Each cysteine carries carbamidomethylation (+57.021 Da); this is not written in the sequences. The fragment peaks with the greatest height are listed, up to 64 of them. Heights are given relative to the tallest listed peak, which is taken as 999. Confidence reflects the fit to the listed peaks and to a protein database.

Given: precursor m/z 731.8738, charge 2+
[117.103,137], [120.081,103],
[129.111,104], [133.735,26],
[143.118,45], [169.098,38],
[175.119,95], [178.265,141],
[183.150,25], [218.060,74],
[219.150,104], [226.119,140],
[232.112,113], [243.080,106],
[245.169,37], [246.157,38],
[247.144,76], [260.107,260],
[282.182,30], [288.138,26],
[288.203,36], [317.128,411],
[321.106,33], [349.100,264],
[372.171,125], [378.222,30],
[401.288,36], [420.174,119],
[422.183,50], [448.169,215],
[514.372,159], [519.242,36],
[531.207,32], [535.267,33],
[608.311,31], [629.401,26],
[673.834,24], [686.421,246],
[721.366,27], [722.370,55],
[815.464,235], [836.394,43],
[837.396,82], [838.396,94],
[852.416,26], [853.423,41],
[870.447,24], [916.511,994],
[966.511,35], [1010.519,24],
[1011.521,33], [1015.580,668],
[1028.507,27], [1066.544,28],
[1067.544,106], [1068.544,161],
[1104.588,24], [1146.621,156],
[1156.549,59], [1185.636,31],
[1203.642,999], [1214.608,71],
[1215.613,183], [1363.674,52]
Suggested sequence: VCGMVTEGDLLLR
Confidence in the match: 0.99
Could also be: -
Formula: C61H107N17O20S2 | Calculated mass: 1461.7320 Da | Precursor mass error: +0.7 ppm | Explained intensity: 66% | Bonds covered: 12 of 12 | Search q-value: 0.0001 | Taxon: Rhizobium etli | Measured neutral mass: 1461.733 Da
Fragment annotation: 1203.642 (y11+); 916.511 (y8+); 1015.580 (y9+); 317.128 (b3+); 349.100 (internal CGM); 260.107 (b2+); 686.421 (y6+); 815.464 (y7+); 448.169 (b4+); 514.372 (y4+); 1146.621 (y10+); 420.174 (a4+); 232.112 (a2+); 175.119 (y1+); 218.060 (internal CG); 1363.674 (y12+); 401.288 (y3+); 288.203 (y2+); 1185.636 (y11-H2O+); 288.138 (internal GMV); 629.401 (y5+); 673.834 (y12-NH3++)

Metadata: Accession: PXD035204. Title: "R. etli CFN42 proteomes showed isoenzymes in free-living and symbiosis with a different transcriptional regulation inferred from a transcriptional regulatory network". In terms of species, the sample is from Rhizobium etli CFN 42. Peptides were produced with trypsin as the protease. Acquired on LTQ with HCD.